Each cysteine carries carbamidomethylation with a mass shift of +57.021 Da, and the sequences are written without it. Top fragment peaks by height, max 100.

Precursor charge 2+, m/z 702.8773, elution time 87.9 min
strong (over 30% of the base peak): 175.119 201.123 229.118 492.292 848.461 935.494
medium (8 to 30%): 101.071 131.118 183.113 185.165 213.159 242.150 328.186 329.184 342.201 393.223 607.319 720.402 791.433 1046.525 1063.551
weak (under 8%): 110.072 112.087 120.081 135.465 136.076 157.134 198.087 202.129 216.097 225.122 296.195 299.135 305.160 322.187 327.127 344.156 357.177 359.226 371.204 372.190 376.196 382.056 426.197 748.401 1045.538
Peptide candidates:
- LDIQSGAIDVAFR	0.99
Elemental formula: C62H101N17O20
Monoisotopic mass: 1403.7409 Da
Precursor mass error: -0.6 ppm
Matched intensity: 82%
Stretches of unproven order: L1-D2
Fragment ions:
- 175.119: y1
- 322.187: y2
- 393.223: y3
- 492.292: y4
- 607.319: y5
- 720.402: y6
- 791.433: y7
- 848.461: y8
- 935.494: y9
- 1063.551: y10
- 229.118: b2
- 342.201: b3
- 305.160: y2-NH3
- 376.196: y3-NH3
- 1045.538: y10-H2O
- 1046.525: y10-NH3
- 201.123: a2
- 198.087: internal-QS-H2O
- 216.097: internal-QS
- 242.150: internal-IQ
- 328.186: internal-IDV
- 329.184: internal-IQS
- 344.156: internal-QSGA
- 357.177: internal-DIQ
- 101.071: immonium Q
- 112.087: immonium R-NH3
- 120.081: immonium F
- 202.129: a2 13C

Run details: Organism of origin: Microbacterium sp. LEw-1055. Sample conditions: strain: Viu22. The sample was digested using trypsin. The peptides were measured on Q Exactive HF.